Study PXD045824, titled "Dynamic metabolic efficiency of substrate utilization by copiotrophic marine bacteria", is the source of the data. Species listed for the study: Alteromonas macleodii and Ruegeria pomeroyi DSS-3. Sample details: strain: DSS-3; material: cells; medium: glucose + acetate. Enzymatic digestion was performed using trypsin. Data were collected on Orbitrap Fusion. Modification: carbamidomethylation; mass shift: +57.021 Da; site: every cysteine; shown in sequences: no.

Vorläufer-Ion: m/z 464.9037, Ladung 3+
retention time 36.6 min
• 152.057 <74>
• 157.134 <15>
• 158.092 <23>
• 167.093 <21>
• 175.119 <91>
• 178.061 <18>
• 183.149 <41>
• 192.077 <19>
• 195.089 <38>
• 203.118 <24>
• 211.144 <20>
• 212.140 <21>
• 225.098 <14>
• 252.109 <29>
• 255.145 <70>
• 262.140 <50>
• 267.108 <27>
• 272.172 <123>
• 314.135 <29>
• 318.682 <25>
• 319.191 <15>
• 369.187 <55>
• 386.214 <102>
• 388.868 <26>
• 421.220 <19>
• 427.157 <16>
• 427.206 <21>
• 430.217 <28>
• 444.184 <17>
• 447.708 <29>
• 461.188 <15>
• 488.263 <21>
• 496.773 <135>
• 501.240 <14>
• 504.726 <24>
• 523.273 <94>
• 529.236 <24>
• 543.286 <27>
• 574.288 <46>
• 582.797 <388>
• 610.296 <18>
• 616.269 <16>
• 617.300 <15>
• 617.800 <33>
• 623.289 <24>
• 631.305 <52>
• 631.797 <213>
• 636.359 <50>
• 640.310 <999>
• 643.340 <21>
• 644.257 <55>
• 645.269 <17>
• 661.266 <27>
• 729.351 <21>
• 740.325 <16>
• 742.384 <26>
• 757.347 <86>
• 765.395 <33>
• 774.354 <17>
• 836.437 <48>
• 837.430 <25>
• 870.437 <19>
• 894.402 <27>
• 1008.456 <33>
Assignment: IN[Deamidated]GDRAEIHNPR
Conf.: very high
Mods: deamidation on N2
Molecular formula: C57H93N21O20
Explained intensity: 76%
Cleavages seen: 10 of 11
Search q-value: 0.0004
Protein match: Xylose ABC transporter, ATP-binding protein (xylG, Q5LV39)
Residues: 69-80
Organism: Ruegeria pomeroyi
Peak identities: {"640.31": "y11^2+", "582.80": "y10^2+", "631.80": "y11-NH3^2+", "496.77": "y8^2+", "272.17": "y2", "386.21": "y3", "523.27": "y4", "175.12": "y1", "757.35": "b7", "255.15": "y2-NH3", "369.19": "y3-NH3", "631.31": "y11-H2O^2+", "636.36": "y5", "262.14": "y4^2+", "836.44": "y7", "574.29": "y10-NH3^2+", "765.40": "y6", "252.11": "internal HN", "388.87": "y10^3+", "318.68": "y5^2+", "158.09": "y1-NH3", "729.35": "a7", "427.21": "b8-NH3^2+", "488.26": "y8-NH3^2+", "870.44": "b8", "610.30": "b6-H2O", "444.18": "internal N[Deamidated]GDR", "740.33": "b7-NH3"}